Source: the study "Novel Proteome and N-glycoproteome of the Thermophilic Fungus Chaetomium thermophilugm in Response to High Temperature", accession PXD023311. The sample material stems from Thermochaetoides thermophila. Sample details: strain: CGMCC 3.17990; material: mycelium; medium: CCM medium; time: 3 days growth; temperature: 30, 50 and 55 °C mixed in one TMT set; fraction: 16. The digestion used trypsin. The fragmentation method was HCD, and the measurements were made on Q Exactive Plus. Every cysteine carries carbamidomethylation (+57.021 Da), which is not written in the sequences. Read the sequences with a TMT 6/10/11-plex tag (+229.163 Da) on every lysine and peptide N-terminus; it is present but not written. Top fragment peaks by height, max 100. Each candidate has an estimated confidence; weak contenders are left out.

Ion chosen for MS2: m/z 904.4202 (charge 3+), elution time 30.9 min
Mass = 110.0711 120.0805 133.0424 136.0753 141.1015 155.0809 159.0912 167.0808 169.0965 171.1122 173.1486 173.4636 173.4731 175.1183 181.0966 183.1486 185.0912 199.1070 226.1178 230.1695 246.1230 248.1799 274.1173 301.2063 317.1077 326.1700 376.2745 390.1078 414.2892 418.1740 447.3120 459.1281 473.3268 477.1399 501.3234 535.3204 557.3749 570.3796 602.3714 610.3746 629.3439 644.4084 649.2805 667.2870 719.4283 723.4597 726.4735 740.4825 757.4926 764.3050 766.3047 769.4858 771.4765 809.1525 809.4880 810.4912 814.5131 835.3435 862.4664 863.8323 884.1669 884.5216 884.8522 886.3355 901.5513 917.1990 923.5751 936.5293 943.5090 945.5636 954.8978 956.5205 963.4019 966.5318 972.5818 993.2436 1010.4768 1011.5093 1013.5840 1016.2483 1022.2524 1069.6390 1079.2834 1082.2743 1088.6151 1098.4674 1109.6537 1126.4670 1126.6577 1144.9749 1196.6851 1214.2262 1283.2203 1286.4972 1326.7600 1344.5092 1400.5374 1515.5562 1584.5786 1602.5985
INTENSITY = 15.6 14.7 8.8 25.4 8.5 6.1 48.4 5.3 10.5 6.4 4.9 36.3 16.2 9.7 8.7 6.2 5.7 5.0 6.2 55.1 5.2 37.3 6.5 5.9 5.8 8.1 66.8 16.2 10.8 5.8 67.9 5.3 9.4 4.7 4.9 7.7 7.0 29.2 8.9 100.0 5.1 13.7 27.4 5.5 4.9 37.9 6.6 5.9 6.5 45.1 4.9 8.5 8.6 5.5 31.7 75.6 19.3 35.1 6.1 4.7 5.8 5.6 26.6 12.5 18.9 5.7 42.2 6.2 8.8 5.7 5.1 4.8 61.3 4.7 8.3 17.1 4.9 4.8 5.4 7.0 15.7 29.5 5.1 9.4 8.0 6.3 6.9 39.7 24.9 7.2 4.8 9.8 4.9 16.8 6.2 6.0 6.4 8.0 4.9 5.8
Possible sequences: {"CSGDN[+0.9840]AQYCGGDSWLSLYAK": "99%"}
Theoretical neutral mass: 2710.2409 Da
Precursor error: -0.8 ppm
Intensity explained: 53%
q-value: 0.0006
From protein: WSC domain-containing protein (CTHT_0037010, G0S7P0)
Precursor neutral mass: 2710.239 Da
Identified fragments:
| m/z | ion |
|---|---|
| 133.0424 | Imm-C(cam) |
| 136.0753 | Imm-Y |
| 159.0912 | Imm-W |
| 230.1695 | intact tag |
| 246.1230 | int. SW-28 |
| 274.1173 | int. SW |
| 317.1077 | int. GGDS |
| 376.2745 | y1 |
| 390.1078 | int. CGGD |
| 447.3120 | y2 |
| 610.3746 | y3 |
| 649.2805 | b4 |
| 723.4597 | y4 |
| 764.3050 | b5 |
| 810.4912 | y5 |
| 835.3435 | b6 |
| 923.5751 | y6 |
| 963.4019 | b7 |
| 1098.4674 | a8 |
| 1109.6537 | y7 |
| 1126.4670 | b8 |
| 1196.6851 | y8 |
| 1286.4972 | b9 |
| 1400.5374 | b11 |
| 1515.5562 | b12 |
| 1584.5786 | b13-18 |
| 1602.5985 | b13 |